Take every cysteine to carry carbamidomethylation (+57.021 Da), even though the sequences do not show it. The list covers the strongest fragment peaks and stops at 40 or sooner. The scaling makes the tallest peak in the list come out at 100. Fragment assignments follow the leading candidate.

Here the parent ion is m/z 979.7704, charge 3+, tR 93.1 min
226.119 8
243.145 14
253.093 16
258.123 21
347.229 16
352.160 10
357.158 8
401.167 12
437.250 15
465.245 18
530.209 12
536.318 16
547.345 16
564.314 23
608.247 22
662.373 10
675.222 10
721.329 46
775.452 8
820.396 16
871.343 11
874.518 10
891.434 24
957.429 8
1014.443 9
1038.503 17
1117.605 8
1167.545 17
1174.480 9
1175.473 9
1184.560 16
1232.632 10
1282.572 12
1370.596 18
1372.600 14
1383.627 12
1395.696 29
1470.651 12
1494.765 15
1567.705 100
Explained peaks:
y5 608.247
y6 +L 721.329
y7 +V 820.396
y8 +A 891.434
y9 +F 1038.503
y10 +E 1167.545
y11 +D 1282.572
y12 +T 1383.627
y13 +S 1470.651
y14 +P 1567.705
b2 +AW 258.123
b8 1014.443
b9 +C 1174.480
b11 +PV 1370.596
y6-H2O 2+ 352.160
internal NK 243.145
internal CPV 357.158
internal PSTD 401.167
internal PSTDE 530.209
internal PCEQC 675.222
b9 M+1 1175.473
Proposed peptide: AWNKPCEQCPVPSTDEFAVLCGSER
ID confidence: 99%
PTMs: only the fixed ones; Elemental formula: C124H189N35O42S3; Precursor mass error: +0.1 ppm; Bonds covered: 13 of 24; Source protein: Fibrillin-1 (fbn1, A0A8P4KN02); Species: Dicentrarchus labrax; Neutral mass: 2936.289 Da

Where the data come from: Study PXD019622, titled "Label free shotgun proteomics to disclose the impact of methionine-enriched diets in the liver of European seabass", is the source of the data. In terms of species, the sample is from Dicentrarchus labrax. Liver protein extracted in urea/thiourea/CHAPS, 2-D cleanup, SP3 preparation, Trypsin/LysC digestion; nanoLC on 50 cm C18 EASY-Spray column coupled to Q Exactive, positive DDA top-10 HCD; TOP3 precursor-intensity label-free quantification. Sample conditions: material: liver; time: 85 days of feeding. The peptides result from digestion with trypsin. Acquisition was done on Q Exactive.